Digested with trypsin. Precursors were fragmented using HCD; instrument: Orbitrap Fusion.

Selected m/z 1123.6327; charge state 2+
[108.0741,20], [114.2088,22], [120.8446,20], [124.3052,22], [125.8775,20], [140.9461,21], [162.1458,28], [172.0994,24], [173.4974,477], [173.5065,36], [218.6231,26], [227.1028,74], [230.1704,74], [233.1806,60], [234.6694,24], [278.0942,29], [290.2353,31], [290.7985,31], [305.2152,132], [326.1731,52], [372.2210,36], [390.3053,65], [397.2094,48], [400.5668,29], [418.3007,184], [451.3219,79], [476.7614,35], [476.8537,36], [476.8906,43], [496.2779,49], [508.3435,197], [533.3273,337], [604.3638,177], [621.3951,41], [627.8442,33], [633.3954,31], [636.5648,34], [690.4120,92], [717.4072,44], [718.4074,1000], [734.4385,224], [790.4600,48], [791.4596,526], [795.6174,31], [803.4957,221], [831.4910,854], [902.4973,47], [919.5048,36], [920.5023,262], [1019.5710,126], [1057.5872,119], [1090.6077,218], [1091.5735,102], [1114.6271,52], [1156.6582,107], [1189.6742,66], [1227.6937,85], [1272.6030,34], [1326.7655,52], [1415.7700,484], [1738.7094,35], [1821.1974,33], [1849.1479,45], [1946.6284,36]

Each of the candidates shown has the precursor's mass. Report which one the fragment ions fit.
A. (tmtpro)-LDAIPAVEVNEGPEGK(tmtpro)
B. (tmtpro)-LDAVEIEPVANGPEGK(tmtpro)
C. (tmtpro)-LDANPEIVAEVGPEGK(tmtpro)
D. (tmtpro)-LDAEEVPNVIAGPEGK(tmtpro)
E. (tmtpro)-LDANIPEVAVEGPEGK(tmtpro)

E, sequence (tmtpro)-LDANIPEVAVEGPEGK(tmtpro). Number of matched b and y ions: 9 for A, 7 for B, 14 for C, 7 for D and 18 for E.

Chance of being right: 99%
Ion assignments: 227.1028: int PE, 305.2152: whole tag, 326.1731: int PEV, 390.3053: a1, 397.2094: int PEVA, 418.3007: b1, 451.3219: y1, 496.2779: int PEVAV, 508.3435: y2, 533.3273: b2, 604.3638: b3, 690.4120: a4, 717.4072: y4-NH3, 718.4074: b4, 734.4385: y4, 791.4596: y5, 803.4957: a5, 831.4910: b5, 902.4973: y6-H2O, 920.5023: y6, 1019.5710: y7, 1057.5872: b7, 1090.6077: y8, 1114.6271: precursor-H2O++, 1156.6582: b8, 1189.6742: y9, 1227.6937: b9, 1326.7655: b10, 1415.7700: y11